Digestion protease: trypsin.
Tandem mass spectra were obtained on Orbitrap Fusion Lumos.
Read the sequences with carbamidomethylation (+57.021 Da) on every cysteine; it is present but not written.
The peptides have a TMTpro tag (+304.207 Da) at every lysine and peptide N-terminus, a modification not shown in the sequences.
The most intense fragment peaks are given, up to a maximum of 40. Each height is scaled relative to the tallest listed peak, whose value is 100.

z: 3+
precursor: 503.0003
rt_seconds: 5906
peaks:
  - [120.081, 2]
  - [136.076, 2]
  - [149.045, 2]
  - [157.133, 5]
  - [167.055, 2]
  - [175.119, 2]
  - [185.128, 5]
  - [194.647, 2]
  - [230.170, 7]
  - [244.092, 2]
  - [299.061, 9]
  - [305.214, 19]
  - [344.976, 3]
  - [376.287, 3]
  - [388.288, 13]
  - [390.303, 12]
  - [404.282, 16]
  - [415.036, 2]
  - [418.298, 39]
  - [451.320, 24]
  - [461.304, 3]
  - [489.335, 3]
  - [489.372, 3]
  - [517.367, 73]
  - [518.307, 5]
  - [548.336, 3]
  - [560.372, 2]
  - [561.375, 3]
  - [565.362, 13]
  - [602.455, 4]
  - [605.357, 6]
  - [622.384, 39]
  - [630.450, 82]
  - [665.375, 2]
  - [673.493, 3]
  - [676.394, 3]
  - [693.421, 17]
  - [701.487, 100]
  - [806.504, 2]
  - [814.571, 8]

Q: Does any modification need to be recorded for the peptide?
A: Negative.

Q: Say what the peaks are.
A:
* 451.320 = y1
* 565.362 = y2
* 622.384 = y3
* 693.421 = y4
* 806.504 = y5
* 418.298 = b1
* 517.367 = b2
* 630.450 = b3
* 701.487 = b4
* 814.571 = b5
* 548.336 = y2-NH3
* 605.357 = y3-NH3
* 676.394 = y4-NH3
* 390.303 = a1
* 489.372 = a2
* 602.455 = a3
* 673.493 = a4
* 157.133 = int(IA-CO)
* 185.128 = int(IA)
* 305.214 = intact tag

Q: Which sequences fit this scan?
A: IVIALAGNK
Confidence: 99%

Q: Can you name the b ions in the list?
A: b1, b2, b3, b4 and b5.